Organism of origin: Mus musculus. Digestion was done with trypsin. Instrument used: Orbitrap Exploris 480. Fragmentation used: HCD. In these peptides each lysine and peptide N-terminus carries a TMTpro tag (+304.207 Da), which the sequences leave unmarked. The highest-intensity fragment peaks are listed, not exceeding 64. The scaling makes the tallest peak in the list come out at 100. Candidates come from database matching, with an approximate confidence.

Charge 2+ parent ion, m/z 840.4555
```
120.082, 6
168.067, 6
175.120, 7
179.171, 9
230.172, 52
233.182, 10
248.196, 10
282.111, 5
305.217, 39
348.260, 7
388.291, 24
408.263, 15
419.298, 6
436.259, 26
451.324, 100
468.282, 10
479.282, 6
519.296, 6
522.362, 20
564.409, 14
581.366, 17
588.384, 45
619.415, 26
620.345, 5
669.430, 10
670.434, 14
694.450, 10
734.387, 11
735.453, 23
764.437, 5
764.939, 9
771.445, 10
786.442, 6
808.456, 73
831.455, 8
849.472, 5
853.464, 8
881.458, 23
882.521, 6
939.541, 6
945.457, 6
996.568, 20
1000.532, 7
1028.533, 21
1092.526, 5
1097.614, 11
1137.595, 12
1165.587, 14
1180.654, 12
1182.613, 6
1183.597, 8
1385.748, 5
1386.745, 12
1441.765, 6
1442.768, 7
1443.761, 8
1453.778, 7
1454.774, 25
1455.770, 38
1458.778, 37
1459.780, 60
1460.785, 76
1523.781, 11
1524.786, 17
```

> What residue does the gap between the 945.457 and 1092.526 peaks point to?
The observed gap, 147.069, agrees with the residue mass of phenylalanine (F), 147.068.

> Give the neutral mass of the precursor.
It is 1678.896 Da, since (m/z − 1.00728) × 2 gives that value.

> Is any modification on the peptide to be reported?
Yes, modified as follows: oxidation on M2.

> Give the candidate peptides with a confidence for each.
MM[Oxidation]TGGFFHK
Confidence: high

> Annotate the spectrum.
451.32: y1; 588.38: y2; 735.45: y3; 882.52: y4; 939.54: y5; 996.57: y6; 1097.61: y7; 436.26: b1; 945.46: b6; 1092.53: b7; 1180.65: y8-CH4SO; 519.30: b2-CH4SO; 620.35: b3-CH4SO; 734.39: b5-CH4SO; 881.46: b6-CH4SO; 1028.53: b7-CH4SO; 1165.59: b8-CH4SO; 408.26: a1; 808.46: precursor-CH4SO 2+; 831.46: precursor-H2O 2+; 120.08: immonium F; 305.22: intact tag

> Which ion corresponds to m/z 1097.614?
Peak m/z 1097.614 -> y7: the last 7 residues (TGGFFHK), charge 1+.

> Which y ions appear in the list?
y1, y2, y3, y4, y5, y6 and y7.

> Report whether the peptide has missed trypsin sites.
None were missed.

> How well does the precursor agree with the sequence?
+8.6 ppm, based on a calculated m/z of 840.4483.